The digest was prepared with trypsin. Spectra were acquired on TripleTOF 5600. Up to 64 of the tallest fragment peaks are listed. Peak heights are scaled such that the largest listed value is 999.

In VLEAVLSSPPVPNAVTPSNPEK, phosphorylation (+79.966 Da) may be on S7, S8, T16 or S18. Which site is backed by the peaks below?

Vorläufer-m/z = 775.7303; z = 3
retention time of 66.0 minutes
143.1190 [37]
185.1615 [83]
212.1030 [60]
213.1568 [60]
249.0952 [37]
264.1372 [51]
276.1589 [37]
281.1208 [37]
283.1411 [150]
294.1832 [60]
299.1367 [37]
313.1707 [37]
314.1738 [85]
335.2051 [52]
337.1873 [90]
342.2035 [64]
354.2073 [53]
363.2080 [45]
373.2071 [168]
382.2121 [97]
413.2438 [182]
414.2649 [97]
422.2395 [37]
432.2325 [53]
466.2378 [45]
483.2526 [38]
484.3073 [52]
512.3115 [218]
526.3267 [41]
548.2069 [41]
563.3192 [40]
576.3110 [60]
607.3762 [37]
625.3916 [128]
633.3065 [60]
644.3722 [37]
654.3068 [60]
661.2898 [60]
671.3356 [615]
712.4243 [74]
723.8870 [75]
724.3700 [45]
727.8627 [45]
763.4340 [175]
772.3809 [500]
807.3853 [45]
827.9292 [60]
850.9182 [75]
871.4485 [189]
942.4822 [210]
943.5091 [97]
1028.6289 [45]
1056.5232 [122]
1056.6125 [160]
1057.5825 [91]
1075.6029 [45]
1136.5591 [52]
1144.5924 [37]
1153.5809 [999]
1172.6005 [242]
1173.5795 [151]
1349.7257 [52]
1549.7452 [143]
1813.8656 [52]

S8 accounts for b7 at 712.4243 and y15++ at 807.3853, which S7 cannot do. The evidence from y7 at 772.3809, y11 at 1153.5809 and b11 at 1172.6005 fits S8 and not T16. y6 at 671.3356, y7 at 772.3809 and y11 at 1153.5809 will fit S8 but will not fit S18. The site turns out to be S8: VLEAVLSS[Phospho]PPVPNAVTPSNPEK.

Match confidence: confident
Fragment ions:
| m/z | ion |
|---|---|
| 185.1615 | a2 |
| 212.1030 | internal PN |
| 213.1568 | b2 |
| 276.1589 | y2 |
| 283.1411 | internal PNA |
| 294.1832 | internal PPV |
| 299.1367 | internal PSN |
| 342.2035 | b3 |
| 373.2071 | y3 |
| 413.2438 | b4 |
| 483.2526 | internal PNAVT |
| 512.3115 | b5 |
| 576.3110 | internal PPVPNA |
| 607.3762 | b6-H2O |
| 625.3916 | b6 |
| 654.3068 | y6-NH3 |
| 671.3356 | y6 |
| 712.4243 | b7 |
| 723.8870 | y14++ |
| 772.3809 | y7 |
| 807.3853 | y15++ |
| 871.4485 | y8 |
| 942.4822 | y9 |
| 943.5091 | y19-H3PO4++ |
| 1056.5232 | y10 |
| 1136.5591 | y11-NH3 |
| 1153.5809 | y11 |
| 1172.6005 | b11 |
| 1349.7257 | y13 |
| 1813.8656 | y17 |